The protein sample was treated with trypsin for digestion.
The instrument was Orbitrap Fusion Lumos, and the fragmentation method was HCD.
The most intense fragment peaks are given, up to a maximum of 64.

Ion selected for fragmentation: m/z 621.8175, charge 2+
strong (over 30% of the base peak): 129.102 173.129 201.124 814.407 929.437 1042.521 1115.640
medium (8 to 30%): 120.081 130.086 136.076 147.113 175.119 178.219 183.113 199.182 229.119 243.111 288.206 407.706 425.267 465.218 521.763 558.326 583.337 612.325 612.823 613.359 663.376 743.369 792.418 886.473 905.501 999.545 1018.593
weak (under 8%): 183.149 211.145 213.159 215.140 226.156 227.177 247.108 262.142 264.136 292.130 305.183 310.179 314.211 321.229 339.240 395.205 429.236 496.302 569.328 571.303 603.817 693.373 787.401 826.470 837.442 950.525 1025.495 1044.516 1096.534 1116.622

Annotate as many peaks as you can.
{"y1": 175.119, "y2": 288.206, "y3": 425.267, "y4": 496.302, "y5": 583.337, "y6": 743.369, "y7": 814.407, "y7²⁺": 407.706, "y8": 929.437, "y8²⁺": 465.218, "y9": 1042.521, "y9²⁺": 521.763, "y10²⁺": 571.303, "b2": 201.124, "b3": 314.211, "b4": 429.236, "y9-NH3": 1025.495, "b2-H2O": 183.113, "a2": 173.129, "p-H2O²⁺": 612.823, "internal LD": 229.119}

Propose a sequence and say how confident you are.
TVLDAC[+57.0215]SAHIR (prob. 99%)

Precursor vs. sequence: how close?
Against the calculated m/z of 621.8166, the error is +1.4 ppm.

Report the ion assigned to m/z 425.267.
m/z 425.267 = y3; the last 3 residues (HIR), charge 1+.

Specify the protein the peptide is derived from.
Tyrosine-protein phosphatase non-receptor type 13 (PTPN13, Q12923), residues 148 to 158.